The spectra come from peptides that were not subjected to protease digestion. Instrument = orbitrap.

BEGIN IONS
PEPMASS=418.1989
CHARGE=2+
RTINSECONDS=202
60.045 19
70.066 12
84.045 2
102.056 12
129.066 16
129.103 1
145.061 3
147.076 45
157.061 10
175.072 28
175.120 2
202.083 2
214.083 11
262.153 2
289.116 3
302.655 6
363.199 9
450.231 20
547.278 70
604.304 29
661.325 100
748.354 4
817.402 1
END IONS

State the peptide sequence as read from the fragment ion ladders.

The precursor is at m/z 418.1989, its charge is 2+, and its neutral mass is 834.383 Da.

Reading the y ions from the C-terminus, with water plus a proton (19.018) as the start:
y1 175.120: +156.102 = R
y2 262.153: +87.033 = S
y3 363.199: +101.046 = T
y4 450.231: +87.032 = S
y5 547.278: +97.047 = P
y6 604.304: +57.026 = G
y7 661.325: +57.021 = G
y8 748.354: +87.029 = S
How far from the last y ion to MH+? 87.04 = S

From the N-terminus, the b series, with one proton (1.007) as its origin:
b2 175.072: +174.065 = possibly A + C, or S + S
b(n) 289.116: +114.044 = a mass that would fit N, or G + G

The matched sequence, SSGGPSTSR, has a theoretical mass of 834.383 Da.

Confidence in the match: confident
Fragment ions:
mz,ion
60.045,a1
70.066,P immonium
145.061,int SG
147.076,a2
157.061,b2-18
175.072,b2
175.120,y1
202.083,int SGG
214.083,b3-18
262.153,y2
289.116,b4
302.655,y6(2+)
363.199,y3
450.231,y4
547.278,y5
604.304,y6
661.325,y7
748.354,y8